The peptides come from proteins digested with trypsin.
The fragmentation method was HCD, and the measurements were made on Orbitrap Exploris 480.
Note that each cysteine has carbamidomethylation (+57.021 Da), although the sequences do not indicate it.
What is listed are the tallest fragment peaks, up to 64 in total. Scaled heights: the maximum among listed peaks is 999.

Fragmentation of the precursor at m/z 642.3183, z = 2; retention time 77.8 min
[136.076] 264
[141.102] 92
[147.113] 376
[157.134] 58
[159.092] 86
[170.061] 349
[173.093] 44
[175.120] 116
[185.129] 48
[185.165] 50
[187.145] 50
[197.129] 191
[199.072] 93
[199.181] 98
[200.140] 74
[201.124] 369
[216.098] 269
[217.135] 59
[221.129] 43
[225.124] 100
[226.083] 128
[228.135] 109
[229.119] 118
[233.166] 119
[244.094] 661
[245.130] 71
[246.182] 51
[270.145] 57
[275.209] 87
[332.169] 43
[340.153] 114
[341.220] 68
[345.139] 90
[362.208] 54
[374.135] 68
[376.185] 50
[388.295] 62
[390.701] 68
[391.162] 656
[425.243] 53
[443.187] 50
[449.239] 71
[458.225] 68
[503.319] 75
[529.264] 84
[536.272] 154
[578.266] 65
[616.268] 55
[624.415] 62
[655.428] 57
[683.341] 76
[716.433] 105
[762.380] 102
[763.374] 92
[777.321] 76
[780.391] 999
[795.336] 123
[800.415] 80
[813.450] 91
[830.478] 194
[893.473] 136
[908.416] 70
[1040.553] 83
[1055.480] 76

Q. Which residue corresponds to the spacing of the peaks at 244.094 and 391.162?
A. Gap: 147.068 | Match: phenylalanine (F) | Residue mass: 147.068

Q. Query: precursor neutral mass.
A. Taking the proton mass 1.00728 off the m/z and then multiplying by 2 gives 1282.622 Da.

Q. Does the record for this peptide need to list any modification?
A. None to report.

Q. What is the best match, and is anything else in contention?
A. NEFIPFSSNTK 99%

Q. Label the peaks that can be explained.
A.
147.113  y1
216.098  a2
217.135  internal-PF-CO
226.083  b2-H2O
244.094  b2
245.130  internal-PF
362.208  y3
374.135  b3-NH3
390.701  y7++
391.162  b3
449.239  y4
536.272  y5
683.341  y6
762.380  y7-H2O
763.374  y7-NH3
780.391  y7
893.473  y8
1040.553  y9